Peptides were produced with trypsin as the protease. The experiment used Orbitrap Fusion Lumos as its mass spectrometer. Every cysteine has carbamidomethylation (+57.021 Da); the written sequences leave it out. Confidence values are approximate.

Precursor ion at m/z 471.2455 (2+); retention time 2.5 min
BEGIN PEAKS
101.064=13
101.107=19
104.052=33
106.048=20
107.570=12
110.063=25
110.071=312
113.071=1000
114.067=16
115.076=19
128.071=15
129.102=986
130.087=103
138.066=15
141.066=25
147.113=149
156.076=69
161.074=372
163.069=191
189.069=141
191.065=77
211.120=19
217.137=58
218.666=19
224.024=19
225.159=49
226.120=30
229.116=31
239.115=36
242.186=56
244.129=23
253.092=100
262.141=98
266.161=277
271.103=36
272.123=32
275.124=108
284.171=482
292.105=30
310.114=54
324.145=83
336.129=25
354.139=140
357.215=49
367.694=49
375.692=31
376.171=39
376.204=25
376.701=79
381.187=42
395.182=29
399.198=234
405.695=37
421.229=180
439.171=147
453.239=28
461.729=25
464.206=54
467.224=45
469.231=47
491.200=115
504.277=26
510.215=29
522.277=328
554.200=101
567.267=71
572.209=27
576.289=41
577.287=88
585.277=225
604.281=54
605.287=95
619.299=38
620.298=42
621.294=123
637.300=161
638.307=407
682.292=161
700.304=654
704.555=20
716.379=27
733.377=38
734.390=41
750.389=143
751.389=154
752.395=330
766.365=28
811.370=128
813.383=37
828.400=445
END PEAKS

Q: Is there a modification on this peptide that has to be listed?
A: No modifications to list.

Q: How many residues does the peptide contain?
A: 7 residues in total.

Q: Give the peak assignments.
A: y1-H2O (129.102); y5 (700.304); y6 (828.400); imm H (110.071); y3 (399.198); y4 (585.277); y5-H2O (682.292); y1 (147.113); int(DWH) (439.171); y6-NH3 (811.370); y1-NH3 (130.087); int(DWHD) (554.200); y2 (262.141); y4-H2O (567.267); b2 (242.186); b2-NH3 (225.159); b3 (357.215); y3-H2O (381.187); y6-H2O 2+ (405.695); y2-H2O (244.129); imm K (101.107)

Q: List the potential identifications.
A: LKDWHDK
Assignment confidence: confident

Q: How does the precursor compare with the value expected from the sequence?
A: Calculated m/z: 471.2456; error: -0.2 ppm.